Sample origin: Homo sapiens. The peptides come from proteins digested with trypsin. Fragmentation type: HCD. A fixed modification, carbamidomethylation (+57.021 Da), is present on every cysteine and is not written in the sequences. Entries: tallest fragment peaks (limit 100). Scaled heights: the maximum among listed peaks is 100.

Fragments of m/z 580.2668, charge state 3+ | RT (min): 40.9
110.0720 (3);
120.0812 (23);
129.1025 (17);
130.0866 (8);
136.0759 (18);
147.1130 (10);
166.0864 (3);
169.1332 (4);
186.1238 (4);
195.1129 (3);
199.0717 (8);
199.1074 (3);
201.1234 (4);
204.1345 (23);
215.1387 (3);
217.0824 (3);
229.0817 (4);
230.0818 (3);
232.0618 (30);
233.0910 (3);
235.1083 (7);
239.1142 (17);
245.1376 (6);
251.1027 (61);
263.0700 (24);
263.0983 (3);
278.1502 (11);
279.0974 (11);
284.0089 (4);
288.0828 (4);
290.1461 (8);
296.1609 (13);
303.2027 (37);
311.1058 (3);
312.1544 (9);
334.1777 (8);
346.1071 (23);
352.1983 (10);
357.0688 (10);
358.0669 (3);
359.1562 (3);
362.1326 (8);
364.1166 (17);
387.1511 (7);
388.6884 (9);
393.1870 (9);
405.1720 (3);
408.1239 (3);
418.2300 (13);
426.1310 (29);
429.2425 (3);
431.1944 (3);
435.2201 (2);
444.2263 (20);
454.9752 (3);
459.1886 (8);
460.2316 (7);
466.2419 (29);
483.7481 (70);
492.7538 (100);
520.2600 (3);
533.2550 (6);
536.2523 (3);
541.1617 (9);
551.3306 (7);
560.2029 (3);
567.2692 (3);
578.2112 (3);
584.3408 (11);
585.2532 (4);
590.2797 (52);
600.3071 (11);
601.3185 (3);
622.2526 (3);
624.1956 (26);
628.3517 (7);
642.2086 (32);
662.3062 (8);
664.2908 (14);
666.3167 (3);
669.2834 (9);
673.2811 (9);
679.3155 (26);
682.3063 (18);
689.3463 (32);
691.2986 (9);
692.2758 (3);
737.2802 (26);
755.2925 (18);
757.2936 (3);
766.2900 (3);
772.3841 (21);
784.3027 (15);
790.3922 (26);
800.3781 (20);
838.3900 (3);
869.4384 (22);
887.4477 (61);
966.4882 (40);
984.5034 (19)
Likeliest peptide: DYM[Oxidation]DTLPPTVGDDVGK
Certainty: 99%
Chemical formula: C74H115N17O29S | Calculated monoisotopic mass: 1737.7767 Da | Explained intensity: 70% | Protein match: Cleavage and polyadenylation specificity factor subunit 6 (CPSF6, Q16630) | Position in protein: 51-66 | Neutral mass: 1737.779 Da | Order taken from the database: D1-Y2
Interpreted peaks:
| m/z | ion |
|---|---|
| 147.1130 | y(1) |
| 204.1345 | y(2) |
| 303.2027 | y(3) |
| 418.2300 | y(4) |
| 533.2550 | y(5) |
| 590.2797 | y(6) |
| 689.3463 | y(7) |
| 790.3922 | y(8) |
| 887.4477 | y(9) |
| 444.2263 | y(9)^2 |
| 984.5034 | y(10) |
| 492.7538 | y(10)^2 |
| 279.0974 | b(2) |
| 426.1310 | b(3) |
| 541.1617 | b(4) |
| 642.2086 | b(5) |
| 755.2925 | b(6) |
| 129.1025 | y(1)-H2O |
| 130.0866 | y(1)-NH3 |
| 186.1238 | y(2)-H2O |
| 772.3841 | y(8)-H2O |
| 869.4384 | y(9)-H2O |
| 435.2201 | y(9)-H2O^2 |
| 966.4882 | y(10)-H2O |
| 483.7481 | y(10)-H2O^2 |
| 362.1326 | b(3)-CH4SO |
| 408.1239 | b(3)-H2O |
| 578.2112 | b(5)-CH4SO |
| 624.1956 | b(5)-H2O |
| 691.2986 | b(6)-CH4SO |
| 737.2802 | b(6)-H2O |
| 251.1027 | a(2) |
| 195.1129 | internal PP |
| 199.0717 | internal DT-H2O |
| 199.1074 | internal PT |
| 201.1234 | internal TV |
| 215.1387 | internal TL |
| 217.0824 | internal DT |
| 263.0700 | internal M[Oxidation]D |
| 278.1502 | internal PPT-H2O |
| 288.0828 | internal GDD |
| 296.1609 | internal PPT |
| 311.1058 | internal YM[Oxidation] |
| 346.1071 | internal M[Oxidation]DT-H2O |
| 364.1166 | internal M[Oxidation]DT |
| 387.1511 | internal VGDD |
| 585.2532 | internal PTVGDD |
| 136.0759 | Imm-Y |